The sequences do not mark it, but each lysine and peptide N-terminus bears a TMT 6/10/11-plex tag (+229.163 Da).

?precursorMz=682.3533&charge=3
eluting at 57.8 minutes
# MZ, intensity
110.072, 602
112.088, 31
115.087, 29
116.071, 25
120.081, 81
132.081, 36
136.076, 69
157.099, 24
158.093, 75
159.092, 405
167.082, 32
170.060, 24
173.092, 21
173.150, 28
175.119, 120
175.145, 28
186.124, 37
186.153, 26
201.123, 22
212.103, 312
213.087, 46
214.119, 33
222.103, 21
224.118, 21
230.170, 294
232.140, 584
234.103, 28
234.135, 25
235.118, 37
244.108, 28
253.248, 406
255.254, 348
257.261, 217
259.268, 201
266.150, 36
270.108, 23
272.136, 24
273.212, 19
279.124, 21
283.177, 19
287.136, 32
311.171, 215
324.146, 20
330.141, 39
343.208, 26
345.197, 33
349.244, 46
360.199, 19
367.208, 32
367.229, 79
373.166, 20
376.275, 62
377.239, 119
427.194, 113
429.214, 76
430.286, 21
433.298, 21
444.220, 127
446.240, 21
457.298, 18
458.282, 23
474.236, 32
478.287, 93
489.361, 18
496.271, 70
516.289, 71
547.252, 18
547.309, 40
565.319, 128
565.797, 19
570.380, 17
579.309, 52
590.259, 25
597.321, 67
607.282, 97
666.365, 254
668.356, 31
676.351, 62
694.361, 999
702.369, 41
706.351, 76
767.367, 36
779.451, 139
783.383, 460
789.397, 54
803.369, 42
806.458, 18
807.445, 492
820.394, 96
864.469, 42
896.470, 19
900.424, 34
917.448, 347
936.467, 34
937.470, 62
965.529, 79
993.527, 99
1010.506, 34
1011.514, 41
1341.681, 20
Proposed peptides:
#1 HETADINVFSWGVANR, probability 0.99
Mass error: +2.5 ppm; Backbone bonds with an ion: 13 of 15; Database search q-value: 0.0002; Order not shown by the fragments: G12-V13, A14-N15
Marked peaks: 110.072 [Imm-H], 112.088 [Imm-R-NH3], 120.081 [Imm-F], 158.093 [y1-NH3], 159.092 [Imm-W], 175.119 [y1], 230.170 [whole tag], 272.136 [y2-NH3], 360.199 [y3], 367.229 [b1], 496.271 [b2], 516.289 [y5], 579.309 [b3-H2O], 597.321 [b3], 668.356 [b4], 676.351 [parent-H2O³⁺], 702.369 [y6], 783.383 [b5], 789.397 [y7], 896.470 [b6], 936.467 [y8], 1010.506 [b7], 1011.514 [b7 iso1]
Probably mixed in: FTSEIWHPNVYPDGR/3 at m/z 683.01, with 232.140 [y2], 444.220 [y4], 478.287 [b2], 565.319 [b3], 607.282 [y5], 694.361 [b4], 706.351 [y6], 807.445 [b5], 820.394 [y7], 917.448 [y8], 993.527 [b6], 1341.681 [b9]

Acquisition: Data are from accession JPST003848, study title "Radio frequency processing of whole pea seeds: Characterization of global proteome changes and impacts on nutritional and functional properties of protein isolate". Species: Lathyrus oleraceus subsp. oleraceus. The sample: material: seed protein isolate. enzyme=trypsin. Analysis was carried out on Q Exactive.